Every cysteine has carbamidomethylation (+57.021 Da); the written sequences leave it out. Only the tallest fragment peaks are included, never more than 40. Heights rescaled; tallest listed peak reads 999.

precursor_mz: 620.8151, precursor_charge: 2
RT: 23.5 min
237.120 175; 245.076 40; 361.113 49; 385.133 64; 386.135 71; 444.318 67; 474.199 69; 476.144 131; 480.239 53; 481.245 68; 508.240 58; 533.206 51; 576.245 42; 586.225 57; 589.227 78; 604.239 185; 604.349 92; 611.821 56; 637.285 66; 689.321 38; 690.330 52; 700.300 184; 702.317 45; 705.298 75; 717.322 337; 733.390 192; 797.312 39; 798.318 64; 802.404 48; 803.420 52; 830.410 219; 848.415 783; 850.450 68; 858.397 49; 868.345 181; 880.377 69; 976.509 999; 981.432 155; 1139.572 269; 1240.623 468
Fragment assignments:
444.318	y4+
604.349	y5+ +C
733.390	y6+ +E
848.415	y7+ +D
976.509	y8+ +K
1139.572	y9+ +Y
508.240	b4+
637.285	b5+ +E
797.312	b6+ +C
868.345	b7+ +A
981.432	b8+ +L
830.410	y7-H2O+
480.239	y8-NH3++
237.120	a2+
1240.623	precursor+
245.076	int. DE
474.199	int. ECAL
476.144	int. DECA
Peptide call: TYKDECALLK (confident)
Chemical formula: C54H89N13O18S; Error: -1.0 ppm; Cleavages seen: 8 of 9; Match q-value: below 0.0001; Precursor neutral mass: 1239.616 Da

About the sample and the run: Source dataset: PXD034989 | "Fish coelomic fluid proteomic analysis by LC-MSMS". Cleavage enzyme: trypsin. MS/MS acquired on timsTOF Pro.